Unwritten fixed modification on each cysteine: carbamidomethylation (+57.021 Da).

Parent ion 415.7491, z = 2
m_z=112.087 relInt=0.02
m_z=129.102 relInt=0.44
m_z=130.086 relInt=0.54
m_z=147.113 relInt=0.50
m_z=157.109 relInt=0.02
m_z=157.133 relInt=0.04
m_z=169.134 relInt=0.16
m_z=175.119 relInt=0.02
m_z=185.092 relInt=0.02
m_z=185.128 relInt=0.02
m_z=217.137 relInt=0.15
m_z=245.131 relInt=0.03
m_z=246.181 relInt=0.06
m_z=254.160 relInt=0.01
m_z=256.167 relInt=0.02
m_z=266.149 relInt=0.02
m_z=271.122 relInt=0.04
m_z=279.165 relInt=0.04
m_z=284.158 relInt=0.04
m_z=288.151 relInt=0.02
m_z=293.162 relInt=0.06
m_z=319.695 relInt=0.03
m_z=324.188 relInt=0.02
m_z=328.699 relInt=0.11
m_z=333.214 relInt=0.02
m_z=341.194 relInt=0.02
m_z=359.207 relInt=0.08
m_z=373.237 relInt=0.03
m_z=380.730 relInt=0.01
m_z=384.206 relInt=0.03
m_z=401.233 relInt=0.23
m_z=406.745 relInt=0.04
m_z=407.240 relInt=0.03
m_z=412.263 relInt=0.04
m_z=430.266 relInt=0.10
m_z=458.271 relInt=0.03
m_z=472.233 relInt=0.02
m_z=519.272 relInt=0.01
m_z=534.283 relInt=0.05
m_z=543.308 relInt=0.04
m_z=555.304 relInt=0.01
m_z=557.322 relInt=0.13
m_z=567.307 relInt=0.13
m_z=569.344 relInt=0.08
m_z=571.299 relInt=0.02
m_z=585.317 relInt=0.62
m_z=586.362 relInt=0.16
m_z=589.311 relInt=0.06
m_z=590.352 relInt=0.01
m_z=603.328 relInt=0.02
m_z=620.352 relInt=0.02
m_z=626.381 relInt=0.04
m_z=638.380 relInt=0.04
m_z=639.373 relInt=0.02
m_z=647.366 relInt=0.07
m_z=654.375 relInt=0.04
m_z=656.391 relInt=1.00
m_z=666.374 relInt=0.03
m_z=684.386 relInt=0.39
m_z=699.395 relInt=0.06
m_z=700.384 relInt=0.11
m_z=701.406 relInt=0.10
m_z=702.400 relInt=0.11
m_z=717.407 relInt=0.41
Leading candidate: LMRPSVK
Confidence: 0.99
Modifications: none
Monoisotopic mass: 829.4844 Da
Intensity explained: 81%
Neutral mass: 829.484 Da
Labelled peaks:
* 147.113 = y1
* 246.181 = y2
* 333.214 = y3
* 430.266 = y4
* 586.362 = y5
* 717.407 = y6
* 359.207 = y6++
* 245.131 = b2
* 401.233 = b3
* 585.317 = b5
* 293.162 = b5++
* 684.386 = b6
* 129.102 = y1-H2O
* 130.086 = y1-NH3
* 569.344 = y5-NH3
* 699.395 = y6-H2O
* 700.384 = y6-NH3
* 384.206 = b3-NH3
* 567.307 = b5-H2O
* 284.158 = b5-H2O++
* 666.374 = b6-H2O
* 217.137 = a2
* 373.237 = a3
* 557.322 = a5
* 656.391 = a6
* 406.745 = parent-H2O++
* 407.240 = parent-NH3++
* 185.092 = internal-PS
* 254.160 = internal-RP
* 288.151 = internal-MR
* 341.194 = internal-RPS
* 472.233 = internal-MRPS
* 112.087 = imm. R-NH3

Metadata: The sample: run type: standard. The peptide ions were fragmented by HCD. Origin: chemical peptide synthesis.